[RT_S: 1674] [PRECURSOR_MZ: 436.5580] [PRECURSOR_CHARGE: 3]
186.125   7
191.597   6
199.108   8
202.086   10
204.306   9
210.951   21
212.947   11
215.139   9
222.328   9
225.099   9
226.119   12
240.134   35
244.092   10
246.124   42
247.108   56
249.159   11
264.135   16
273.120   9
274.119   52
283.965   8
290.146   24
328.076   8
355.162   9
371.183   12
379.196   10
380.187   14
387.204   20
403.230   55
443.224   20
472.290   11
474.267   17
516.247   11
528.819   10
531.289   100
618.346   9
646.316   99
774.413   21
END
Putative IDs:
1. QYIEKDGALDR: near certain
Elemental formula: C56H90N16O20
Explained intensity: 60%
Backbone bonds with an ion: 6 of 10
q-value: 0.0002
Protein match: ATP-dependent Clp protease, ATP-binding subunit ClpC (clpC, Q8KFX9)
Residues: 344-354
Precursor neutral mass: 1306.652 Da
Stretches of unproven order: Q1-E4, D10-R11
Ion assignments: {"internal DGA": 244.092, "a2": 264.135, "y2-NH3": 273.120, "b2-H2O": 274.119, "y2": 290.146, "y7-NH3 2+": 379.196, "b6-H2O 2+": 380.187, "b3-H2O": 387.204, "y3": 403.230, "y8-H2O 2+": 443.224, "y4": 474.267, "b4-H2O": 516.247, "y5": 531.289, "y6": 646.316, "y7": 774.413}

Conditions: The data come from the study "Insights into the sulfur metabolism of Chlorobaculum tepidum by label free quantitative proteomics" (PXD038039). Sample: Chlorobaculum tepidum TLS. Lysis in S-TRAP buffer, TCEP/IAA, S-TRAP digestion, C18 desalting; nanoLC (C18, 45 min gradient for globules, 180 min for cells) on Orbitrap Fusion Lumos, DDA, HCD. Sample conditions: material: extracellular sulfur globules; time: 20 hours post incubation. Proteolytic enzyme: trypsin. Spectra were acquired by HCD fragmentation.